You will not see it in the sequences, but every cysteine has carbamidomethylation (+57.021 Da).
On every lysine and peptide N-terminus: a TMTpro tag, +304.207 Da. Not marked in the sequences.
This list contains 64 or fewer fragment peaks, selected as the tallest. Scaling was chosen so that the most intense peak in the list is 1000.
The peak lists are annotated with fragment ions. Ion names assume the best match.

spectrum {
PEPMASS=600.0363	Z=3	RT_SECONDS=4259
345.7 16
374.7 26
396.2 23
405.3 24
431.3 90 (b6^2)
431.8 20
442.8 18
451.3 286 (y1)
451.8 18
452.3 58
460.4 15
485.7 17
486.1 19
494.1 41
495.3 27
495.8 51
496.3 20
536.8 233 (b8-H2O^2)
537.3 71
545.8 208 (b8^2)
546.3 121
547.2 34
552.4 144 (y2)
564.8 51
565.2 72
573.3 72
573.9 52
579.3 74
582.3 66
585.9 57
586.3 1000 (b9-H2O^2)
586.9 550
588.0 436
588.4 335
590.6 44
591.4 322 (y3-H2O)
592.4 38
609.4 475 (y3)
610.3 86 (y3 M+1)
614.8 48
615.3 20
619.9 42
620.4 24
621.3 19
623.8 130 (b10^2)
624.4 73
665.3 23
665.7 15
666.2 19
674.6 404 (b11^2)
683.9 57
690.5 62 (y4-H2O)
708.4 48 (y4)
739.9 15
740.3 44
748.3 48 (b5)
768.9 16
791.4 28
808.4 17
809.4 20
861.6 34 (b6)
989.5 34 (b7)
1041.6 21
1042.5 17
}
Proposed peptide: LSATALQTVGTK (confidence 99%)
PTMs: only the fixed ones; Elemental formula: C67[13C]14H142N16[15N]4O24; Monoisotopic mass: 1797.0857 Da; Precursor error: +0.8 ppm; Bond coverage: 7 of 11; From protein: O-methyltransferase (KY5_2405, A0A291Q7E9); Protein positions: 199-210; Organism: Streptomyces formicae

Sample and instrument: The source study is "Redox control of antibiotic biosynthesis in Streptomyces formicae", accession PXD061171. The sample material stems from Streptomyces formicae. The sample: material: whole-cell biomass; medium: SFM agar; time: 5 days growth. The enzyme used for digestion was trypsin. The instrument in this experiment was Orbitrap Eclipse; ions were fragmented by CID. MS2 resolution: low (0.5 m/z tolerance).